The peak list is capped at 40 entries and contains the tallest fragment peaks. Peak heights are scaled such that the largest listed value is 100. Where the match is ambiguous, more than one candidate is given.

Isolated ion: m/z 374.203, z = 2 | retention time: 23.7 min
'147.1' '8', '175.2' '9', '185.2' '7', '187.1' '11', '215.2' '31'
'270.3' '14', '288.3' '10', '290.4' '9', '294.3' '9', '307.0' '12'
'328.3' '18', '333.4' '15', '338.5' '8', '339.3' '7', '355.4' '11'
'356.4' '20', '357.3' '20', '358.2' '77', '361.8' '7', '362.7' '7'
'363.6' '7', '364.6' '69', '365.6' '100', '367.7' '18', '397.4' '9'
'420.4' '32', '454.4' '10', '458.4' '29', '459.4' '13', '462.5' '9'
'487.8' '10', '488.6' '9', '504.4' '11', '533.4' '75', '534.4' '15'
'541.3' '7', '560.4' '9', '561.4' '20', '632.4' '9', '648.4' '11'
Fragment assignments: 175.2 [y1], 187.1 [a2], 215.2 [b2], 328.3 [b3], 333.4 [y3], 365.6 [precursor-H2O++], 420.4 [y4], 533.4 [y5], 534.4 [y5 isotope], 648.4 [y6]
Match: VDLSASR
Reliability: high, 99%
Modified residues: none
Theoretical neutral mass: 746.3923 Da
Share of listed intensity explained: 40%
From protein: Lysosomal-trafficking regulator (Lyst, P97412)
Stretches of unproven order: A5-S6

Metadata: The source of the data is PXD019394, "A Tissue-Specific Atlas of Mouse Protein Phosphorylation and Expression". Species sampled: Mus musculus. Experimental condition: run type: fraction series; material: brain; extract: whole proteome, in-gel tryptic digest; fraction: 1. Protease for the digest: trypsin. The instrument was LTQ Orbitrap, and the fragmentation method was CID. Fragment tolerance: 0.5 m/z.